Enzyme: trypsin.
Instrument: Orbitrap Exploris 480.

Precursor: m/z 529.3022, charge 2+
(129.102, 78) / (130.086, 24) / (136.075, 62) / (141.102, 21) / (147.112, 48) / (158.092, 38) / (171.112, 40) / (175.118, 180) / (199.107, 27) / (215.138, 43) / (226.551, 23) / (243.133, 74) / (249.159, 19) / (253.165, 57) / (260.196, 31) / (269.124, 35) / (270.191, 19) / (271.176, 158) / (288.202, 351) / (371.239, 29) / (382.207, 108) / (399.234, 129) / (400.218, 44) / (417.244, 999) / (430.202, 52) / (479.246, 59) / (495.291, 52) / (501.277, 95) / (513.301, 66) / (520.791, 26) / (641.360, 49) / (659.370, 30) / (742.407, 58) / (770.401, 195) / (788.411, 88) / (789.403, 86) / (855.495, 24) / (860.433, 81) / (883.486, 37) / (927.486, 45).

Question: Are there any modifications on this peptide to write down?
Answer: None.

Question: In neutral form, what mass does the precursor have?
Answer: Computed: 1056.590 Da. Method: (m/z − 1.00728) × 2.

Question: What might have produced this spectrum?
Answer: IREIEELR (very strong)

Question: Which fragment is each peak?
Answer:
| m/z | ion |
|---|---|
| 158.092 | y1-NH3 |
| 175.118 | y1 |
| 215.138 | int(EI-CO) |
| 243.133 | int(EI) |
| 253.165 | b2-NH3 |
| 270.191 | b2 |
| 271.176 | y2-NH3 |
| 288.202 | y2 |
| 371.239 | a3 |
| 382.207 | b3-NH3 |
| 399.234 | b3 |
| 400.218 | y3-NH3 |
| 417.244 | y3 |
| 495.291 | b4-NH3 |
| 520.791 | prec-NH3 2+ |
| 641.360 | b5 |
| 659.370 | y5 |
| 742.407 | a6 |
| 770.401 | b6 |
| 788.411 | y6 |
| 855.495 | a7 |
| 883.486 | b7 |
| 927.486 | y7-NH3 |

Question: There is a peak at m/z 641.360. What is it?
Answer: That's b5 at m/z 641.360, in other words the first 5 residues (IREIE), charge 1+.

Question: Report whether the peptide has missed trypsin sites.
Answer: 1, C-terminal to R2.

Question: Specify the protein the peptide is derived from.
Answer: Lysine--tRNA ligase (lysS, H9UDF1), residues 10 to 17.